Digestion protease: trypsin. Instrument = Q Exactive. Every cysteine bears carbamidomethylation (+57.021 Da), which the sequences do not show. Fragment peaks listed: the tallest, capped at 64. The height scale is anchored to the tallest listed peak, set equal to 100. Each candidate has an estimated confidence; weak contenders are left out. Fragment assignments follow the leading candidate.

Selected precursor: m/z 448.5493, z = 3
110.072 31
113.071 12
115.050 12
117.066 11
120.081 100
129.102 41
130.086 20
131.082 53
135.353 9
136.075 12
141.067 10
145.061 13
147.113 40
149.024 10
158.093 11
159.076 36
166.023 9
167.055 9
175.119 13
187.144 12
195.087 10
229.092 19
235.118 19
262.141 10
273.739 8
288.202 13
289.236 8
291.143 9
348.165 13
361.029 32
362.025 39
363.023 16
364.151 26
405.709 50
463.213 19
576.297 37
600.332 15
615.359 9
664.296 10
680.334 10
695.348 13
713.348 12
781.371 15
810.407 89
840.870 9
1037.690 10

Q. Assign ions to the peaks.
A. 110.072 immonium H | 115.050 int GG | 117.066 int SG-CO | 120.081 immonium F | 129.102 y1-H2O | 130.086 y1-NH3 | 131.082 a2 | 141.067 b2-H2O | 145.061 int SG | 147.113 y1 | 159.076 b2 | 229.092 int GGGG | 235.118 int PH | 262.141 y2 | 405.709 y7 2+ | 463.213 y4 | 576.297 y5 | 695.348 y6-H2O | 713.348 y6 | 810.407 y7

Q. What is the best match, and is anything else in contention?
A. ASGGGGFPHLSNDK
Chance of being right: 99%

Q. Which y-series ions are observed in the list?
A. y1, y2, y4, y5, y6 and y7.

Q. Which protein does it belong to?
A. Multifunctional 2',3'-cyclic-nucleotide 2'-phosphodiesterase/3'-nucleotidase/5'-nucleotidase (PV946_19580, A0AAP3YIN0), residues 563 to 576 (shared; other genes: 1).